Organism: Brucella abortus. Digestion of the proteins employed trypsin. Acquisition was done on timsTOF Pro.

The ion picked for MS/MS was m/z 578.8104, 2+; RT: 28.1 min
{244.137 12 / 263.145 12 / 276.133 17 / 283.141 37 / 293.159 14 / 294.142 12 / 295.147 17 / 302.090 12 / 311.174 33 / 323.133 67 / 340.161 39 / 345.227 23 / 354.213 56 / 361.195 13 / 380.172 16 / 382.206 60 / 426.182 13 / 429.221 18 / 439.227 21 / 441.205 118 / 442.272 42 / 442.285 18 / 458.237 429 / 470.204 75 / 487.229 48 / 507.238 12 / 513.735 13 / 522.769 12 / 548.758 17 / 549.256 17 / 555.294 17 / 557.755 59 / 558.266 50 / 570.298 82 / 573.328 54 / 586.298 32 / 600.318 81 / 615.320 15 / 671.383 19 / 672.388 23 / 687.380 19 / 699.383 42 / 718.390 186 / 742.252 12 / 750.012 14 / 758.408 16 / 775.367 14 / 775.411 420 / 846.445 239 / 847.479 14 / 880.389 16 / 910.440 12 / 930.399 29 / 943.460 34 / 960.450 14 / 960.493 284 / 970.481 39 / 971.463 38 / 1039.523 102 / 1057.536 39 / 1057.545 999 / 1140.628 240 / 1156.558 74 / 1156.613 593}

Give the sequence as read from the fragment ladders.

Precursor neutral mass is 1155.606 Da (m/z 578.8104, charge state 2+).

We read the y series from the C-terminus, starting from water plus a proton (19.018):
y ion 458.237: +439.219 = a gap that this step does not resolve
y ion 718.390: +260.153 = tentatively F + L/I, order unknown
y ion 775.411: +57.021 = G
y ion 846.445: +71.034 = A
y ion 960.493: +114.048 = N
y ion 1057.545: +97.052 = P
MH+ minus the last y ion: 99.07 = V

From a start of one proton (1.007), the b ions read from the N-terminal end:
b ion 311.174: +310.167 = a gap that this step does not resolve
b ion 382.206: +71.032 = A
b ion 439.227: +57.021 = G
b ion 586.298: +147.071 = F
b ion 699.383: +113.085 = L/I
(MH+ - H2O) less the final b ion: 439.22 = a gap that this step does not resolve

These singly charged ions give only part of the sequence: VPNAGFL<gap 439.219>. Mass does not tell L from I, so L stands for either.

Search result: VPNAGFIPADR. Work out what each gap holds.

Gap 439.219 -> PADR (439.218)
Calculated mass 1155.604 Da; observed 1155.606 Da.

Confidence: firm, 99%
Marked peaks: {"458.237": "y4", "718.390": "y6", "775.411": "y7", "846.445": "y8", "960.493": "y9", "1057.545": "y10", "311.174": "b3", "382.206": "b4", "439.227": "b5", "586.298": "b6", "699.383": "b7", "441.205": "y4-NH3", "943.460": "y9-NH3", "1039.523": "y10-H2O", "293.159": "b3-H2O", "294.142": "b3-NH3", "354.213": "a4", "570.298": "precursor-NH3 2+", "1156.613": "precursor", "276.133": "int AGF", "283.141": "int PNA", "340.161": "int PNAG", "487.229": "int PNAGF", "600.318": "int PNAGFI"}